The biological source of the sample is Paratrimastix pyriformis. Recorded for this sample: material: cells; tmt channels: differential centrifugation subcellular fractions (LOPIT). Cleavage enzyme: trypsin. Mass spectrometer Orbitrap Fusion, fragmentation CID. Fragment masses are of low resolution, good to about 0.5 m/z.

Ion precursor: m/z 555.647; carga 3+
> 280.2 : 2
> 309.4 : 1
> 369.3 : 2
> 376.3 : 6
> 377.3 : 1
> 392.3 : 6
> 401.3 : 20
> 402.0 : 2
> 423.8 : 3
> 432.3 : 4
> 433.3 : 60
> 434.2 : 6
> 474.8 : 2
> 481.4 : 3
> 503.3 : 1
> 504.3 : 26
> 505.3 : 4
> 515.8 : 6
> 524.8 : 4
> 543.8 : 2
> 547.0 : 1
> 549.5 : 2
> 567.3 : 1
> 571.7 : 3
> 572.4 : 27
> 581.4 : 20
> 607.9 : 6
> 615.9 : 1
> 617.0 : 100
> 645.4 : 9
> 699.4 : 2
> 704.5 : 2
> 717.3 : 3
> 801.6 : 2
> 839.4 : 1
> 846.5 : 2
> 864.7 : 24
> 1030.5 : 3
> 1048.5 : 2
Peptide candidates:
- (+229.16)-VDDASFPSLAGK(+229.16) (0.99)
PTMs: a TMT 6/10/11-plex tag on the N-terminus and a TMT 6/10/11-plex tag on K12 | Monoisotopic mass: 1663.9187 Da | Matched intensity: 93% | Bond coverage: 7 of 11 | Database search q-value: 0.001 | Protein: Hyaluronan/mRNA-binding protein domain-containing protein (PAPYR_10430, A0ABQ8U5Z8) | Residues: 282-293 | Observed mass: 1663.919 Da | Stretches of unproven order: V1-S5
Assigned peaks: 376.3 is y(1); 433.3 is y(2); 504.3 is y(3); 704.5 is y(5); 801.6 is y(6); 401.3 is y(6)^2; 717.3 is b(5); 864.7 is b(6); 481.4 is b(7)^2; 1048.5 is b(8); 524.8 is b(8)^2; 581.4 is b(9)^2; 617.0 is b(10)^2; 645.4 is b(11)^2; 392.3 is y(6)-18^2; 699.4 is b(5)-18; 846.5 is b(6)-18; 423.8 is b(6)-18^2; 1030.5 is b(8)-18; 515.8 is b(8)-18^2; 572.4 is b(9)-18^2; 607.9 is b(10)-18^2; 377.3 is y(1)+i; 434.2 is y(2)+i; 505.3 is y(3)+i